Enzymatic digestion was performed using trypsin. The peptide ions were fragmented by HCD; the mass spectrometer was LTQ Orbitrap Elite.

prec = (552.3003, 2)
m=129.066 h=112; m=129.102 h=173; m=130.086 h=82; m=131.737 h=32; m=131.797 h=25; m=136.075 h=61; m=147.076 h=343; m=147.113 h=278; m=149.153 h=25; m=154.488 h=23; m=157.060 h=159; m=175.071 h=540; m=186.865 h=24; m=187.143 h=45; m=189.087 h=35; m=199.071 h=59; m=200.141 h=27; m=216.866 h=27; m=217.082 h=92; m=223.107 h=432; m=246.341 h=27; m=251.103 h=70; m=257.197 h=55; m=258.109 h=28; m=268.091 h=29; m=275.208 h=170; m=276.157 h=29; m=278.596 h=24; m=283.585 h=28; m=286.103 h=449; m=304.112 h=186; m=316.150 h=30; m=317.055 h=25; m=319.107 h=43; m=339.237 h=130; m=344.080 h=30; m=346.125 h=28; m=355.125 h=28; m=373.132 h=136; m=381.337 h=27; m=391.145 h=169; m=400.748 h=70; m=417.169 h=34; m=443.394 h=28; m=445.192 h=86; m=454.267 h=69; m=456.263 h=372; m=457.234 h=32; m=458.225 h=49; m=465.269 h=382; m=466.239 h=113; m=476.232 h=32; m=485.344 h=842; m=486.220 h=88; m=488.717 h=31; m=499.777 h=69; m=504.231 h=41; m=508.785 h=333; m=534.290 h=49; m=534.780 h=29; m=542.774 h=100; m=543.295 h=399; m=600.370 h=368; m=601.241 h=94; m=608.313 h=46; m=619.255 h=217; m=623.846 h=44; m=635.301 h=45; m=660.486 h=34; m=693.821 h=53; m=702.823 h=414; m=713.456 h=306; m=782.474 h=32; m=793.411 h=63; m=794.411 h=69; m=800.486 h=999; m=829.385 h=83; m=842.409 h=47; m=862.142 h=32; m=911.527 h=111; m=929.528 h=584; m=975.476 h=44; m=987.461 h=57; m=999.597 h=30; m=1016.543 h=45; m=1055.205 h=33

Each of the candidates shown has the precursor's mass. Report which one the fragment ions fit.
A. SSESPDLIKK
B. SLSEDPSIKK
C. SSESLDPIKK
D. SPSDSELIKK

SSESLDPIKK (C).

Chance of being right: 0.99
Peak annotations:
129.102  y1-H2O
130.086  y1-NH3
147.076  a2
147.113  y1
157.060  b2-H2O
175.071  b2
189.087  SE-CO internal
199.071  SE-H2O internal
217.082  SE internal
257.197  y2-H2O
275.208  y2
286.103  b3-H2O
304.112  b3
316.150  SLD internal
339.237  PIK internal
373.132  b4-H2O
391.145  b4
400.748  y7++
445.192  ESLD internal
454.267  DPIK internal
456.263  y8-H2O++
465.269  y8++
476.232  a5
485.344  y4
486.220  b5-H2O
499.777  y9-H2O++
504.231  b5
508.785  y9++
543.295  p-H2O++
600.370  y5
601.241  b6-H2O
619.255  b6
713.456  y6
782.474  y7-H2O
800.486  y7
829.385  b8
911.527  y8-H2O
929.528  y8